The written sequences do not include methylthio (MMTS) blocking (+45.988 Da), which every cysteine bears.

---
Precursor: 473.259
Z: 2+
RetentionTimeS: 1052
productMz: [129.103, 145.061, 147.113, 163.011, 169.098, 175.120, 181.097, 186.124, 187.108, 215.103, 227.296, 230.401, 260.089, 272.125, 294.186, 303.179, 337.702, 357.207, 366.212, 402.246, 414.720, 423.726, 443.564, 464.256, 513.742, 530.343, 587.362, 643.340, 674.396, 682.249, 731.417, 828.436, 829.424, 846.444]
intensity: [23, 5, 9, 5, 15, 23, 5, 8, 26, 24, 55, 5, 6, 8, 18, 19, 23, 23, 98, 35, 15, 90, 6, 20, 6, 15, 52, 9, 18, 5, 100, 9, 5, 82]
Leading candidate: VDGSGKVQR, probability 99%
Modified residues: none
Elemental formula: C38H68N14O14
Monoisotopic mass: 944.5039 Da
Intensity explained: 84%
Bonds covered: 8 of 8
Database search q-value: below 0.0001
Assigned peaks:
  731.417 y7
  366.212 y7++
  423.726 y8++
  846.444 y8
  587.362 y5
  402.246 y3
  187.108 a2
  215.103 b2
  337.702 y6++
  357.207 y7-H2O++
  175.120 y1
  464.256 parent-H2O++
  303.179 y2
  674.396 y6
  294.186 y5++
  530.343 y4
  414.720 y8-H2O++
  828.436 y8-H2O
  643.340 b7
  186.124 internal-GK
  272.125 b3
  260.089 internal-DGS
  145.061 internal-GS
  829.424 y8-NH3

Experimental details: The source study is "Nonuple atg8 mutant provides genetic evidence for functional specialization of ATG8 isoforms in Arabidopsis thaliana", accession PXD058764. The sample was sourced from Arabidopsis thaliana. Digestion protease: trypsin. Acquired on Orbitrap Exploris 480 with HCD.